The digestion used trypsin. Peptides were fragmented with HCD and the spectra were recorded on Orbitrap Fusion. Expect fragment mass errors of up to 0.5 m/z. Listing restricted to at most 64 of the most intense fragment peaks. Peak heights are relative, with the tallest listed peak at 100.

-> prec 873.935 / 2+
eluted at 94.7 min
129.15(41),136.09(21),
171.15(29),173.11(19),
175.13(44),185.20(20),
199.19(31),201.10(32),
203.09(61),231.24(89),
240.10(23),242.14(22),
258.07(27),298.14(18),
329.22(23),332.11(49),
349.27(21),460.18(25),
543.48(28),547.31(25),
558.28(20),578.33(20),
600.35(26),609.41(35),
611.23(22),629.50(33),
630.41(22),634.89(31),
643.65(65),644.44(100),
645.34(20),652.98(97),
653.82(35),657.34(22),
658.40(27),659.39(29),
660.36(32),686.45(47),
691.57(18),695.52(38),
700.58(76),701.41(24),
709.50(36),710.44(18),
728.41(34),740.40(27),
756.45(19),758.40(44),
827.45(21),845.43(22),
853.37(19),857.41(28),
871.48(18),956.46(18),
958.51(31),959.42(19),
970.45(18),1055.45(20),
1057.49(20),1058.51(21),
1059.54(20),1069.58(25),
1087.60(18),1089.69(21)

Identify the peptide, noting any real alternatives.
MAEQSLEAGHYSLVVL (0.90)

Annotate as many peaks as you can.
231.24 = y_2; 958.51 = y_9; 1087.60 = y_10; 644.44 = y_12 2+; 203.09 = b_2; 332.11 = b_3; 460.18 = b_4; 547.31 = b_5; 660.36 = b_6; 609.41 = b_11 2+; 652.98 = b_12 2+; 709.50 = b_13 2+; 1069.58 = y_10-H2O; 175.13 = a_2; 136.09 = imm Y; 959.42 = y_9 isotope